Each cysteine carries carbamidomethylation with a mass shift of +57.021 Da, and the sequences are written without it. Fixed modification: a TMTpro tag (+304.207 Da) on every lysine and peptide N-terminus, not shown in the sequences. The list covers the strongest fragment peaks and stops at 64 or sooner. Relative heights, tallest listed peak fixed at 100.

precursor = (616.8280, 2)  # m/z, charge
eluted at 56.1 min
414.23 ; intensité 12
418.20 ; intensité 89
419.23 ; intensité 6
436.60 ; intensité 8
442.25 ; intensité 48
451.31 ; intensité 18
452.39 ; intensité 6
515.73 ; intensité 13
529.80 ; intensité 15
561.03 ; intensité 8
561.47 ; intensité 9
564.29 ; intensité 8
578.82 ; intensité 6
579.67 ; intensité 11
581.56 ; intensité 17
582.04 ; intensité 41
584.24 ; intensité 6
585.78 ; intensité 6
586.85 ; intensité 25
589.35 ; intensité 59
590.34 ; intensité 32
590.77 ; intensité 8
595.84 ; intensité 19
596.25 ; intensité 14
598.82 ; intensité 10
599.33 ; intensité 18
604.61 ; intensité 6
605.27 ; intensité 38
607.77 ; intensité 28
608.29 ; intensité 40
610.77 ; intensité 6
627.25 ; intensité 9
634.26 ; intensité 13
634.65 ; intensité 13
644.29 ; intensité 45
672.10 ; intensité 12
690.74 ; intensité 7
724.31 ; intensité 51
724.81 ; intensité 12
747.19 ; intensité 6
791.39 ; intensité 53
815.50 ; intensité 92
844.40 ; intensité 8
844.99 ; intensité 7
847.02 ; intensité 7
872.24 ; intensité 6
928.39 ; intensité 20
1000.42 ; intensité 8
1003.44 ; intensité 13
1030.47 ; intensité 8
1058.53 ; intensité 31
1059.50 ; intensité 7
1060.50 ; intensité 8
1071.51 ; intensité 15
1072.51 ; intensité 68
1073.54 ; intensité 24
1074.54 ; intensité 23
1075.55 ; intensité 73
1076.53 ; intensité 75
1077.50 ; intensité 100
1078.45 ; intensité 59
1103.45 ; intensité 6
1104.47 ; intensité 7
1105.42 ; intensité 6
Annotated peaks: 418.20 y(3) | 644.29 y(5) | 791.39 y(6) | 442.25 b(1) | 589.35 b(2) | 815.50 b(4) | 1058.53 b(6) | 529.80 b(6)++ | 627.25 y(5)-NH3 | 414.23 a(1) | 561.47 a(2) | 607.77 prec-H2O++ | 419.23 y(3) M+1 | 1059.50 b(6) M+1
Putative peptide: HFPEGWR [0.98]
Mods: only the fixed ones
Chemical formula: C52[13C]7H82N14[15N]2O13
Error: -0.7 ppm
Bond coverage: 4 of 6
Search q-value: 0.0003

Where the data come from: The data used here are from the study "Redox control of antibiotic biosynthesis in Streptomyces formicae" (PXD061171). Sample origin: Streptomyces formicae. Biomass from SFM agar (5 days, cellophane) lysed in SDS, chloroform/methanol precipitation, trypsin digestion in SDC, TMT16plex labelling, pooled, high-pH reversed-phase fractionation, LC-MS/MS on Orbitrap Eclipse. Conditions of this sample: material: whole-cell biomass; medium: SFM agar; time: 5 days growth. The digestion used trypsin. MS/MS on Orbitrap Eclipse, fragmentation by CID. Fragment masses are of low resolution, good to about 0.5 m/z.